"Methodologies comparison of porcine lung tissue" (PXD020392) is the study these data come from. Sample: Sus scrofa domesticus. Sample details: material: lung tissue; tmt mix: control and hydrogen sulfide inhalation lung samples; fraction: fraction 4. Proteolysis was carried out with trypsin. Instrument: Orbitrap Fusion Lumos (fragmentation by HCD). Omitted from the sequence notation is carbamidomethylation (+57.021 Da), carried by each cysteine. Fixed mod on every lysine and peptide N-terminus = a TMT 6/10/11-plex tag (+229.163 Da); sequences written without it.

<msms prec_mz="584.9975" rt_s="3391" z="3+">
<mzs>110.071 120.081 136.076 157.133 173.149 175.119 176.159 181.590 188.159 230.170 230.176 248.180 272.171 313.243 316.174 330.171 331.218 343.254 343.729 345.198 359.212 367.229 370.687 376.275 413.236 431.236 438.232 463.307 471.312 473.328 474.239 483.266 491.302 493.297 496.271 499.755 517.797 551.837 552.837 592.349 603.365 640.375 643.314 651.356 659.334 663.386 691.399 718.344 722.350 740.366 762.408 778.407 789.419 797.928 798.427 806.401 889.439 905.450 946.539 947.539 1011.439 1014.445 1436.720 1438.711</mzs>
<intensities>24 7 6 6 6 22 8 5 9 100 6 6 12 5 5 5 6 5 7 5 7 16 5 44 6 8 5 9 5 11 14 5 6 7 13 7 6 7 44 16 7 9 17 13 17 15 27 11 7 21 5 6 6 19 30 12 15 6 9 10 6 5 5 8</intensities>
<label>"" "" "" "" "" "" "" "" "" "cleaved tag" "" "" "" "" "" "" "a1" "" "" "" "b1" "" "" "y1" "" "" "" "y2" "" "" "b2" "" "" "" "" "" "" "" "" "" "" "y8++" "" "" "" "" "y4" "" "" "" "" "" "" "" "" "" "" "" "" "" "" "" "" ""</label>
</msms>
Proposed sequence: EDSGSKPMSK - good, 90%
Modifications: only the fixed ones
Formula: C66[13C]12H132N15[15N]3O24S
Calculated monoisotopic mass: 1751.9696 Da
Mass error: +0.6 ppm
Intensity explained: 28%
Cleavages seen: 5 of 9